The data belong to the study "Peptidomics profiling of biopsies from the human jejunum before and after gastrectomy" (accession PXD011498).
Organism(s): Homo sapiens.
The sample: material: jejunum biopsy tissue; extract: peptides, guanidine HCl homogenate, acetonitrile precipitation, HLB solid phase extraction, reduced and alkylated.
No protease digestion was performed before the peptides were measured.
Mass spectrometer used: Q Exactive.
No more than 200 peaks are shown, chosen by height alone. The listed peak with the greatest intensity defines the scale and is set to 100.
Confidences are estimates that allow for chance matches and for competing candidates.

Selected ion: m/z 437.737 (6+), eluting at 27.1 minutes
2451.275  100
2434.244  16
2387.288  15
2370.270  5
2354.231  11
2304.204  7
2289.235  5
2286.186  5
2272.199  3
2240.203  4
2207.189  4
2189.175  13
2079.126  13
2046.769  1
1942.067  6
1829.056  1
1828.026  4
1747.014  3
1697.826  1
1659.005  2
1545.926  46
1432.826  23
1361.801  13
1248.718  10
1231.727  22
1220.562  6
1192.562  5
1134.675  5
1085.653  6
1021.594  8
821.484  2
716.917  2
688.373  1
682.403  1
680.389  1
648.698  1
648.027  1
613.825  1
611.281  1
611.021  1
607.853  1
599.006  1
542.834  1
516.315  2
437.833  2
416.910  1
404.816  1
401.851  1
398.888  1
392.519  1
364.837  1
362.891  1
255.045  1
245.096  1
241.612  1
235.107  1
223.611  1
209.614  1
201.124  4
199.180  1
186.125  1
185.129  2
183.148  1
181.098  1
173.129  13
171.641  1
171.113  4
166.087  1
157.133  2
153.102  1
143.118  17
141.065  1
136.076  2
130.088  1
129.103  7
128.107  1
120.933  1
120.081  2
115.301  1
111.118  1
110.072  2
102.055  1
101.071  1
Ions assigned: 166.087 y1 +F, 1021.594 y9, 1134.675 y10 +L, 1231.727 y11 +P, 680.389 y12 2+ +Q, 1828.026 y16, 1942.067 y17 +N, 648.027 y17 3+, 2079.126 y18 +H, 2207.189 y19 +Q, 2354.231 y20 +M(ox), 2451.275 y21 +P, 171.113 b2 +AV, 235.107 y2-H2O, 607.853 y11-NH3 2+, 2189.175 y19-H2O, 2387.288 y21-CH4SO, 2434.244 y21-NH3, 153.102 b2-H2O, 143.118 a2, 173.129 int. TV-CO, 186.125 int. KG, 201.124 int. TV, 245.096 int. PM(ox), 101.071 Imm-Q, 110.072 Imm-H, 120.081 Imm-F
Likeliest peptide: AVPM(ox)QHNNRPTQPLKGRTVRASF
Confidence: 85%
Modified residues: oxidation on M4
Monoisotopic mass: 2620.3769 Da
Explained intensity: 59%
Bonds covered: 11 of 22
Protein: Carbonic anhydrase 1 (CA1, P00915)
Protein positions: 239-261
Precursor neutral mass: 2620.378 Da
Residues the ladder does not order: A1-V2, N8-T11, K15-S22